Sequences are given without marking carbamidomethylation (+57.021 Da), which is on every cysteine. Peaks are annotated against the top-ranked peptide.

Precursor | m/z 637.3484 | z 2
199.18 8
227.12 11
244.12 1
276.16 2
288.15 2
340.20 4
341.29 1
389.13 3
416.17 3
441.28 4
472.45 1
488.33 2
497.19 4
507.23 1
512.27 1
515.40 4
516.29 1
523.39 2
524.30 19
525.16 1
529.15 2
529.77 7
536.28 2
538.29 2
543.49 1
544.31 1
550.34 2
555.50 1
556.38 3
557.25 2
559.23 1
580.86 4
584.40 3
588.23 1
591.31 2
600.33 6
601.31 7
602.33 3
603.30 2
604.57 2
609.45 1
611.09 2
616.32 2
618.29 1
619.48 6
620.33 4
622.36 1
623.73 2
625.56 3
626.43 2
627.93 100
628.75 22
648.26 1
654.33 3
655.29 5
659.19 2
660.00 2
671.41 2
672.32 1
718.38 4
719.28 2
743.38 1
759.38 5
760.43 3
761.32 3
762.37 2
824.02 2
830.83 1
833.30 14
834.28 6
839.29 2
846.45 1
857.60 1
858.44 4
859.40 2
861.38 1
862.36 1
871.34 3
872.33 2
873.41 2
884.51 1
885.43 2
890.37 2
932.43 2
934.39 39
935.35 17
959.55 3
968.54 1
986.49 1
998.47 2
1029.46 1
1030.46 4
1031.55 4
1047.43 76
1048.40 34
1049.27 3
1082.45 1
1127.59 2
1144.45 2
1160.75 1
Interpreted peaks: 389.13 y(3); 718.38 y(6); 833.30 y(7); 934.39 y(8); 1047.43 y(9); 524.30 y(9)^2; 580.86 y(10)^2; 227.12 b(2); 340.20 b(3); 441.28 b(4); 556.38 b(5); 998.47 b(9); 1127.59 b(10); 1030.46 y(9)-NH3; 654.33 b(6)-NH3; 199.18 a(2); 627.93 precursor-H2O^2; 719.28 y(6) iso1; 834.28 y(7) iso1; 935.35 y(8) iso1; 1048.40 y(9) iso1
Hits: {"LIITDDDVIEK": "confident, 99%"}
Modified residues: none; Theoretical neutral mass: 1272.6813 Da; Error: +0.7 ppm; Cleavages seen: 8 of 10; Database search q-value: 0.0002; Residues the ladder does not order: D6-V8

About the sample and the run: The sample comes from Ceratopteris richardii. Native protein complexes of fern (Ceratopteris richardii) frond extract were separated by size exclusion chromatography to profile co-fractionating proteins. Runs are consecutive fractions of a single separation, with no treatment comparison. Experimental condition: run type: fraction series; material: frond extract; extract: native extract, size exclusion chromatography. Cleaved with trypsin. These spectra were measured on Orbitrap Fusion. Low-resolution MS/MS; allow 0.5 m/z on fragment masses.